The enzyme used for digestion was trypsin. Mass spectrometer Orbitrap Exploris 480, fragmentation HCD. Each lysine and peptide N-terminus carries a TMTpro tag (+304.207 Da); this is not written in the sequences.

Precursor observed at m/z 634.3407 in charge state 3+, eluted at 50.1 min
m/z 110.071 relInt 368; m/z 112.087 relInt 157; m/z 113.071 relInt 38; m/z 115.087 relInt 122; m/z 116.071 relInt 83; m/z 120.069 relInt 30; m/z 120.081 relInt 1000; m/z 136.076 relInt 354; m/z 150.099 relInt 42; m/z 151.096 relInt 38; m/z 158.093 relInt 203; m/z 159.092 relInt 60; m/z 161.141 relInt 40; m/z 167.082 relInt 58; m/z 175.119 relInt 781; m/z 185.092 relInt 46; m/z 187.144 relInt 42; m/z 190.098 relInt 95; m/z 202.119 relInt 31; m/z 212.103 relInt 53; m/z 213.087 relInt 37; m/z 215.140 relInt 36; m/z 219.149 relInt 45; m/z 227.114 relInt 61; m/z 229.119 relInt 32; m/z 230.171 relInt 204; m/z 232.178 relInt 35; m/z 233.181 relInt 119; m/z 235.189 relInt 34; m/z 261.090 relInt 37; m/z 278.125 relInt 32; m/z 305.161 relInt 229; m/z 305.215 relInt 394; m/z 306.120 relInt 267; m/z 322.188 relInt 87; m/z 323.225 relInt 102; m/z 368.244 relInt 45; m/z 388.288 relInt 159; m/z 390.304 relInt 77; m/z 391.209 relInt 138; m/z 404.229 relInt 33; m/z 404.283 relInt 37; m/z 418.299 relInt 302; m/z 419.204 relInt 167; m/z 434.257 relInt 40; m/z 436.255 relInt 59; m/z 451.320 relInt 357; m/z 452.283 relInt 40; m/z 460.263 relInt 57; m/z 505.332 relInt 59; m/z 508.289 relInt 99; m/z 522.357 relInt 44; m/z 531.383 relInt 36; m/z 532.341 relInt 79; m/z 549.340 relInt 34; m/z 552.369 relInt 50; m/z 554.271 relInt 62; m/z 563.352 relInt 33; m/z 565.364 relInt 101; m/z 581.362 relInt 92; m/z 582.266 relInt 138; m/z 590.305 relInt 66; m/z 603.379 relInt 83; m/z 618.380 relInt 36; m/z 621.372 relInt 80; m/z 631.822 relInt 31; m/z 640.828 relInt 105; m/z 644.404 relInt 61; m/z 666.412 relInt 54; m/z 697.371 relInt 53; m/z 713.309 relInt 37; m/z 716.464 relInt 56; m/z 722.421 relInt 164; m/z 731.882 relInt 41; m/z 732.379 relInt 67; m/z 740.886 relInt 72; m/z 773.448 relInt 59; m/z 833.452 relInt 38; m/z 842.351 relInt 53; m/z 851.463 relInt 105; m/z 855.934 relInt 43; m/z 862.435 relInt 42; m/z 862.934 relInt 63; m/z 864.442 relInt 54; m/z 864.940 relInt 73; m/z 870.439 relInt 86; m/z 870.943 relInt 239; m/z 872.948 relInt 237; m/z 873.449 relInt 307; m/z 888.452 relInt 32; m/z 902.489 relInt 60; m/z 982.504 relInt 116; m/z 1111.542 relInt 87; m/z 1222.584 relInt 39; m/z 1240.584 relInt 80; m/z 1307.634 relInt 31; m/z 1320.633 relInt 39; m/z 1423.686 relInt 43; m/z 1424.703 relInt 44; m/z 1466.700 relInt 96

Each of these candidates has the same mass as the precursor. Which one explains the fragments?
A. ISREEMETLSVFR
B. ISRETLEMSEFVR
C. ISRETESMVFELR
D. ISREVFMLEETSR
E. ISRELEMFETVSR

Answer: A, ISREEMETLSVFR. Match counts for b and y ions: 16 for A, 6 for B, 5 for C, 5 for D and 6 for E.

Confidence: 0.99
Fragment annotation: 112.087: R-NH3 immonium, 120.081: F immonium, 158.093: y1-NH3, 175.119: y1, 187.144: internal TL-CO, 215.140: internal TL, 261.090: internal EM, 305.161: y2-NH3, 305.215: tag ion, 322.188: y2, 390.304: a1, 404.229: y3-NH3, 418.299: b1, 460.263: b5++, 505.332: b2, 508.289: y4, 590.305: b7++, 621.372: y5, 631.822: b8-H2O++, 640.828: b8++, 644.404: b3-NH3, 697.371: b9++, 722.421: y6, 731.882: b10-H2O++, 732.379: b10-NH3++, 740.886: b10++, 773.448: b4-NH3, 833.452: y7-H2O, 851.463: y7, 902.489: b5-NH3, 982.504: y8, 1111.542: y9, 1222.584: y10-H2O, 1240.584: y10, 1466.700: y12-NH3